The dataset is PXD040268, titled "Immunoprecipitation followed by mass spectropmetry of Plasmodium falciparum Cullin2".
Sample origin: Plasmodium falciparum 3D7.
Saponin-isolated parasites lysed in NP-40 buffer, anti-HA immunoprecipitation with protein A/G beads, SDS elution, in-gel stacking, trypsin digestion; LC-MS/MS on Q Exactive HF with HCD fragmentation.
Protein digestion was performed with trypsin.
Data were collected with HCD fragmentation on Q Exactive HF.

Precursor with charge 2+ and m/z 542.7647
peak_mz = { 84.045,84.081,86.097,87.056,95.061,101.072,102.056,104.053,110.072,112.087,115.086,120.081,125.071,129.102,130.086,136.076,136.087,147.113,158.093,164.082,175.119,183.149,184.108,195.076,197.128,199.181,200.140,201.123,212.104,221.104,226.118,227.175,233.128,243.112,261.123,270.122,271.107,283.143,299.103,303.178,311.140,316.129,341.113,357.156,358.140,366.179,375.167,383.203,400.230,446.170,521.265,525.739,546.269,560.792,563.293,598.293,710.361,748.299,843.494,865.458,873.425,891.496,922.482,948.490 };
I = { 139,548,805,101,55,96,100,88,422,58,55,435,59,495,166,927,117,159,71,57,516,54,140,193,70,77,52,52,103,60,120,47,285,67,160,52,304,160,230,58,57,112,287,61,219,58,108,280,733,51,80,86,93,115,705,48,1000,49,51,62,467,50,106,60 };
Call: NPYFYPQR
P(correct): 99%
Mods: none | Calculated monoisotopic mass: 1083.5138 Da | Mass error: +1.0 ppm | Explained intensity: 57% | Cleavages seen: 6 of 7 | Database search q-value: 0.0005 | Protein: WD repeat-containing protein, putative (PF3D7_1410300, Q8ILZ2) | Protein's organism: Plasmodium falciparum
Assigned peaks: Imm-Q-NH3 (84.05); a1 (87.06); Imm-Q (101.07); Imm-R-NH3 (112.09); Imm-F (120.08); Imm-Y (136.08); y1-NH3 (158.09); y1 (175.12); a2 (184.11); b2-NH3 (195.08); b2 (212.10); internal PQ (226.12); internal PY-CO (233.13); internal PY (261.12); internal YF-CO (283.14); y2 (303.18); internal YF (311.14); b3-H2O (357.16); b3-NH3 (358.14); b3 (375.17); y3-NH3 (383.20); y3 (400.23); y4-NH3 (546.27); y4 (563.29); y5 (710.36); y6 (873.43)